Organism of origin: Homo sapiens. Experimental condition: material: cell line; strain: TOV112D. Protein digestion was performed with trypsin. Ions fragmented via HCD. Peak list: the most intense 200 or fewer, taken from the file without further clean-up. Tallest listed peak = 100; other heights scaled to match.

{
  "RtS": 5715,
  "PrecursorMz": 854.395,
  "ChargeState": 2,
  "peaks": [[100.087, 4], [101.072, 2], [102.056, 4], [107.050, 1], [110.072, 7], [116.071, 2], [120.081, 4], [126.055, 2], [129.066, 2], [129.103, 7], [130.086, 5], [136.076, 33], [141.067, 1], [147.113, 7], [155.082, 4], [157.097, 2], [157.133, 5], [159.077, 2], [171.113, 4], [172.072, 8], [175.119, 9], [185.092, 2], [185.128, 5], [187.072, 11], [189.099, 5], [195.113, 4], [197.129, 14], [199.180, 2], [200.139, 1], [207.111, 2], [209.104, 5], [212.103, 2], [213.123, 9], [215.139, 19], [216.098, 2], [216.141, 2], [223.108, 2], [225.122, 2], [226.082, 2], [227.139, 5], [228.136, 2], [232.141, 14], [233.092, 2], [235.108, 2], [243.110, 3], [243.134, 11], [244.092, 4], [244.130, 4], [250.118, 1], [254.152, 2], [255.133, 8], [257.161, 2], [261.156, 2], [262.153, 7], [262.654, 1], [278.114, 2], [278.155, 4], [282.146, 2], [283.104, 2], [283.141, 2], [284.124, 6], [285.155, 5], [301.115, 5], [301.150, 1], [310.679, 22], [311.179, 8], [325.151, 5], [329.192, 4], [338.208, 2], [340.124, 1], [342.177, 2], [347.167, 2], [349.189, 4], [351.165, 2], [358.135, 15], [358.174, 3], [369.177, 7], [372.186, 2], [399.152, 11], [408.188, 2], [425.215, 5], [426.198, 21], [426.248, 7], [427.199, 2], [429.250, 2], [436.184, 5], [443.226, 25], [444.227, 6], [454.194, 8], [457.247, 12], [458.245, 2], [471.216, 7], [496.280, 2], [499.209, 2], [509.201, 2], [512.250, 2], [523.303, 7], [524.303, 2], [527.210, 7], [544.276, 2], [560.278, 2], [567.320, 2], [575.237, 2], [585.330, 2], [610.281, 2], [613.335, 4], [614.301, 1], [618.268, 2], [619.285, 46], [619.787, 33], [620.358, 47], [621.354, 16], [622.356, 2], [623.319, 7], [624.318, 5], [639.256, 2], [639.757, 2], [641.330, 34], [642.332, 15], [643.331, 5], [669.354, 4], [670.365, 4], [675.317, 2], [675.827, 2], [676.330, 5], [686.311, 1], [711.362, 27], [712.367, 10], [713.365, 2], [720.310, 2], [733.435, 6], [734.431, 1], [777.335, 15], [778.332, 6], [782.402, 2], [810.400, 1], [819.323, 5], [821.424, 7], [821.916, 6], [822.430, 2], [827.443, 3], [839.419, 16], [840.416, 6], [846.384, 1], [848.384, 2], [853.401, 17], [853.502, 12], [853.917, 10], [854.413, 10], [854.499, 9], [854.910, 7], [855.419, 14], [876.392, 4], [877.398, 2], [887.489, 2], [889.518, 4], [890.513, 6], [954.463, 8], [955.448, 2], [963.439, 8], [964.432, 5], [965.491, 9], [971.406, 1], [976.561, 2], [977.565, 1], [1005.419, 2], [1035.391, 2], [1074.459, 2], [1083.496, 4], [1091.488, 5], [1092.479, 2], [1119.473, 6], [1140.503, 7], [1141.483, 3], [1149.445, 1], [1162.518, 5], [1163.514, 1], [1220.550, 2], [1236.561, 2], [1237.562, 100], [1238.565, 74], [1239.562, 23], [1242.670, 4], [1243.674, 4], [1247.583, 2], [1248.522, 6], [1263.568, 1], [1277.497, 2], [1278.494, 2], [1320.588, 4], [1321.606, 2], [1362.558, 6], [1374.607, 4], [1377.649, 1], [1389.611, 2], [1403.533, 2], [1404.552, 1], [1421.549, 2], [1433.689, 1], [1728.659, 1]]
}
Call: GENGLPGEN(+0.98)GAPGPMGPR (confidence 0.99)
Modified residues: deamidation on N9; Formula: C70H110N22O26S; Monoisotopic mass: 1706.7682 Da; Matched intensity: 37%; Backbone bonds with an ion: 11 of 17; Organism: Homo sapiens; Measured neutral mass: 1706.775 Da; Residues whose order the peaks leave open: G1-E2, E8-N9, P12-M15, G16-P17
Labelled peaks:
- 1237.56: y13
- 1238.57: y13 isotope
- 619.29: y13++
- 619.79: y13++ isotope
- 711.36: y7
- 443.23: a5
- 1239.56: y13 2nd isotope
- 839.42: y9
- 358.14: b4
- 187.07: b2
- 399.15: internal-PGEN(+0.98)
- 712.37: y7 isotope
- 175.12: y1
- 454.19: b5-NH3
- 471.22: b5
- 1140.50: y12
- 527.21: internal-PGEN(+0.98)GA
- 1362.56: b15-NH3
- 840.42: y9 isotope
- 444.23: a5 isotope
- 284.12: internal-PGE
- 285.16: internal-NGL
- 301.12: b3
- 329.19: y3
- 244.09: internal-N(+0.98)GA
- 102.06: imm E
- 1083.50: y11
- 610.28: y13-H2O++
- 159.08: a2
- 283.14: internal-GAPG
- 713.37: y7 2nd isotope
- 283.10: b3-H2O
- 782.40: y8
- 340.12: b4-H2O